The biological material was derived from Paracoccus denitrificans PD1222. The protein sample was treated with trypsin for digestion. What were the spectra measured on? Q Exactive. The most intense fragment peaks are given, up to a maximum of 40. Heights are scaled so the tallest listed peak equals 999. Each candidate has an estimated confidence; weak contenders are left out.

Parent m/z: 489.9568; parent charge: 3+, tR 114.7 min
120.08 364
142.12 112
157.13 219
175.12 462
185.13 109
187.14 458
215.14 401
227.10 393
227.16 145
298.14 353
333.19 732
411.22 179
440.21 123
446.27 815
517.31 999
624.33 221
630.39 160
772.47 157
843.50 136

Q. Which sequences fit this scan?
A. LTPEAIAAALALGTR
Match confidence: 99%
Next best: nothing close

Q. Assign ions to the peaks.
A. 175.12 y1 +R, 333.19 y3 +GT, 446.27 y4 +L, 517.31 y5 +A, 630.39 y6 +L, 772.47 y8 +AA, 843.50 y9 +A, 215.14 b2 +LT, 187.14 a2, 157.13 internal AI-CO, 185.13 internal AI, 227.10 internal PE, 298.14 internal PEA, 411.22 internal PEAI

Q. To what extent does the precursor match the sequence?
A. The expected m/z is 489.9558, making the error +2.0 ppm.

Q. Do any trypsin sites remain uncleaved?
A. Missed sites: 0.

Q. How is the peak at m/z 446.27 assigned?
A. The annotation at m/z 446.27 is y4, which stands for the last 4 residues (LGTR), charge 1+.